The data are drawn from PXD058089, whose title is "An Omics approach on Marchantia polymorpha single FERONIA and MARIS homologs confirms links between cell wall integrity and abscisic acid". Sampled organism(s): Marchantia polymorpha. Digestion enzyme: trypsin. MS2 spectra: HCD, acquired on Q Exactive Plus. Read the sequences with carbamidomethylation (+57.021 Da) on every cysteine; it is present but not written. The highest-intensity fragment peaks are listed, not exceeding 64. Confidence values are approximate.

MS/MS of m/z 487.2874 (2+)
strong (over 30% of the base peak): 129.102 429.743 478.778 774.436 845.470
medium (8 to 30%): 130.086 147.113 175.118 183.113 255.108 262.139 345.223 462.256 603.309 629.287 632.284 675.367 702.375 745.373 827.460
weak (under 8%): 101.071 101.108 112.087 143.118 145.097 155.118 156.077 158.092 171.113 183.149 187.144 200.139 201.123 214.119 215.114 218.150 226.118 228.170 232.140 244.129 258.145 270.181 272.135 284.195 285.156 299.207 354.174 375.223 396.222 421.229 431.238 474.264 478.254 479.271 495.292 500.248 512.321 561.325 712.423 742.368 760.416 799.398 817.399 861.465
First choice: KAVNVSIDK
Estimated probability: 99%
Also possible: none close
Precursor mass error: -0.2 ppm; Matched intensity: 52%; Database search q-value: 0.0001; Residues whose order the peaks leave open: none
Marked peaks:
y1: 147.113
y2: 262.139
y3: 375.223
y4: 462.256
y5: 561.325
y6: 675.367
y7: 774.436
y8: 845.470
b2: 200.139
b3: 299.207
b5: 512.321
b8: 827.460
y1-H2O: 129.102
y1-NH3: 130.086
y2-H2O: 244.129
b2-NH3: 183.113
b4-NH3: 396.222
b5-NH3: 495.292
a1: 101.108
prec-NH3^2: 478.778
internal AVN: 285.156